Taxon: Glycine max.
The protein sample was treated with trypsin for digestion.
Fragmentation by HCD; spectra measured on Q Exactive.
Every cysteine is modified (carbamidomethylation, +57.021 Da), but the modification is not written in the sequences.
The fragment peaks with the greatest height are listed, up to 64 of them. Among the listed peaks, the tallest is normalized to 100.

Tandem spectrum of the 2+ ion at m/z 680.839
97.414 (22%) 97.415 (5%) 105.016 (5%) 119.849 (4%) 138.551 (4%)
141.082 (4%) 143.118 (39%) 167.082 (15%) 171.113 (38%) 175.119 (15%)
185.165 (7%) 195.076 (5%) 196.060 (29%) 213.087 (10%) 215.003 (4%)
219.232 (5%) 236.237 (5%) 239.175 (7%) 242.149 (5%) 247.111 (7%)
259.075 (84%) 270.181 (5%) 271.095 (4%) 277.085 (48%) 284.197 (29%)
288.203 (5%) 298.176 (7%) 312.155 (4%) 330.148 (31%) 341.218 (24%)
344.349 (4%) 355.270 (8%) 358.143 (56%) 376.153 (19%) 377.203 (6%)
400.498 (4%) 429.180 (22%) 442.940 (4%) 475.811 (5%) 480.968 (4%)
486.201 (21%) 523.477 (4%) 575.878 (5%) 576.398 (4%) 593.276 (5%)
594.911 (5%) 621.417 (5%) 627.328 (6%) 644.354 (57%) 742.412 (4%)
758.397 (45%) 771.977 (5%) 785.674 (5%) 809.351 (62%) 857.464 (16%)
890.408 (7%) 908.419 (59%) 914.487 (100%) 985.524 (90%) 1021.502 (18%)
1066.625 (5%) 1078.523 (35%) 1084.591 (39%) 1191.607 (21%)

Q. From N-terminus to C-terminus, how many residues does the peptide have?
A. 12 residues.

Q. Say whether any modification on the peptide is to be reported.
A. Yes. Reportable: oxidation on M2.

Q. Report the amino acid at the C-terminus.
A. R (arginine).

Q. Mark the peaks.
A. 175.119 is y1 +R; 288.203 is y2 +I; 644.354 is y5 +PCV; 758.397 is y6 +N; 857.464 is y7 +V; 914.487 is y8 +G; 985.524 is y9 +A; 1084.591 is y10 +V; 277.085 is b2 +EM[+15.9949]; 376.153 is b3 +V; 627.328 is y5-17; 213.087 is b2-64; 259.075 is b2-18; 312.155 is b3-64; 358.143 is b3-18; 429.180 is b4-18; 486.201 is b5-18; 247.111 is int M[+15.9949]V

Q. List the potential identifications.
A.
* EM[+15.9949]VAGVNPCVIR [almost certain]
Looks chimeric with: AVLGLVSESETEK, charge 2, m/z 681.36; its peaks: 171.113 is b2; 284.197 is b3; 341.218 is b4; 377.203 is y3; 593.276 is y5; 809.351 is y7; 908.419 is y8; 1021.502 is y9; 1078.523 is y10; 1191.607 is y11